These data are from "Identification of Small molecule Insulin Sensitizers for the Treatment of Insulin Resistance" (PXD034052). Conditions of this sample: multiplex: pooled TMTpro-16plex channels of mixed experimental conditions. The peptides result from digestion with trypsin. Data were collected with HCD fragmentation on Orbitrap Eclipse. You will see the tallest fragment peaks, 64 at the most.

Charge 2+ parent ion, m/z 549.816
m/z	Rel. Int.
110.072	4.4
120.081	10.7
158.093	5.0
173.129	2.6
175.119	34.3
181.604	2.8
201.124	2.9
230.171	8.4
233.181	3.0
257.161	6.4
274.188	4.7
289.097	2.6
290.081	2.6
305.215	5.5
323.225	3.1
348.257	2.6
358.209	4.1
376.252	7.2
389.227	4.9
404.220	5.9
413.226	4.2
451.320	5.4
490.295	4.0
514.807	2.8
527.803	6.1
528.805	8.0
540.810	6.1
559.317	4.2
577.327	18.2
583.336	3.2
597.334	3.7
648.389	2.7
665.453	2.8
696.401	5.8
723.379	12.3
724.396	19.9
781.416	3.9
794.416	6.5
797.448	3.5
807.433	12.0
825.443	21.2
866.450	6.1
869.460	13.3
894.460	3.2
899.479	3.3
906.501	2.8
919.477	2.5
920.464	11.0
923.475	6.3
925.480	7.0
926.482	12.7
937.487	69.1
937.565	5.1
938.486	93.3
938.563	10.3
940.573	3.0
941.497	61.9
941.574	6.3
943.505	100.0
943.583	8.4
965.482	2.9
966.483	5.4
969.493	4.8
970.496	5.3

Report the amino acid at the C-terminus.
R, arginine.

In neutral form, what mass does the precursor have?
It comes to 1097.617 Da, via (m/z − 1.00728) × 2.

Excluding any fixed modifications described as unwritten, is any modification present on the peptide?
Yes, namely a TMTpro tag on the N-terminus.

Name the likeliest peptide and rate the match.
1) [+304.2071]-AGGSFTVR - 0.99

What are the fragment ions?
m/z 175.12: y1
m/z 274.19: y2
m/z 723.38: y7
m/z 376.25: b1
m/z 490.30: b3
m/z 577.33: b4
m/z 724.40: b5
m/z 825.44: b6
m/z 158.09: y1-NH3
m/z 257.16: y2-NH3
m/z 358.21: y3-NH3
m/z 559.32: b4-H2O
m/z 807.43: b6-H2O
m/z 906.50: b7-H2O
m/z 348.26: a1
m/z 696.40: a5
m/z 797.45: a6
m/z 540.81: precursor-H2O 2+
m/z 120.08: immonium F
m/z 305.22: whole tag

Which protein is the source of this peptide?
Heat shock protein HSP 90-alpha (Hsp90aa1, P07901), residues 166 to 173 (not unique: other genes encoding it, 1).

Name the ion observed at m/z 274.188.
m/z 274.188 is assigned as y2, that is, the last 2 residues (VR), charge 1+.

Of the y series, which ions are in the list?
y1, y2 and y7.